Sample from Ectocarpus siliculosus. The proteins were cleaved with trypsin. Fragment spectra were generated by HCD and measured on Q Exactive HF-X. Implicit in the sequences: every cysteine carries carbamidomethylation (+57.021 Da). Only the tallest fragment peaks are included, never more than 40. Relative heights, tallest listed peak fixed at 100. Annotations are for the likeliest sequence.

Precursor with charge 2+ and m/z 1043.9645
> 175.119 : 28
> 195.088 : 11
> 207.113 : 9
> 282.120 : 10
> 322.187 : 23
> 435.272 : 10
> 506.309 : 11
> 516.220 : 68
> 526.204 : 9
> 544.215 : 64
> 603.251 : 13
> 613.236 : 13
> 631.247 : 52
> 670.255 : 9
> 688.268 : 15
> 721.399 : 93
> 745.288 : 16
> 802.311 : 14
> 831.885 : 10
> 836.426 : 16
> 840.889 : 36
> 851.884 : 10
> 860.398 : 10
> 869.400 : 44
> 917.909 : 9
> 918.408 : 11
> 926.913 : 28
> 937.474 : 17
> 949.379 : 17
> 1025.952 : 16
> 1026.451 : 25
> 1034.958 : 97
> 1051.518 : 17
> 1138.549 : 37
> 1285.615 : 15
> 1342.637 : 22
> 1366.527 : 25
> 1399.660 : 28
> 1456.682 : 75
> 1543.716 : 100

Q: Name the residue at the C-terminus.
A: Arginine, R.

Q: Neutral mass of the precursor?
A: The neutral mass is 2085.914 Da, from (m/z − 1.00728) × 2.

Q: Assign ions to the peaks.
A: 175.119 y1 | 322.187 y2 | 435.272 y3 | 506.309 y4 | 721.399 y7 | 836.426 y8 | 937.474 y9 | 1051.518 y10 | 1138.549 y11 | 1285.615 y12 | 1342.637 y13 | 1399.660 y14 | 1456.682 y15 | 1543.716 y16 | 840.889 y17²⁺ | 869.400 y18²⁺ | 926.913 y19²⁺ | 544.215 b5 | 631.247 b6 | 688.268 b7 | 745.288 b8 | 802.311 b9 | 949.379 b10 | 1366.527 b14 | 831.885 y17-H2O²⁺ | 860.398 y18-H2O²⁺ | 917.909 y19-H2O²⁺ | 918.408 y19-NH3²⁺ | 526.204 b5-H2O | 613.236 b6-H2O | 670.255 b7-H2O | 207.113 a2 | 516.220 a5 | 603.251 a6 | 1034.958 precursor-H2O²⁺ | 195.088 int GH | 282.120 int GHS

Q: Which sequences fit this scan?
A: SFDGHSGGGFSNTDGGTAIFR (99%)

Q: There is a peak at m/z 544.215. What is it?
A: m/z 544.215 is b5: the first 5 residues (SFDGH), charge 1+.

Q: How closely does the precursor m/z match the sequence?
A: The calculated value is m/z 1043.9643, and the resulting error is +0.2 ppm.

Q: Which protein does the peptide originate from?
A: Uncharacterized protein (Esi_0466_0010, D7G262), residues 208 to 228.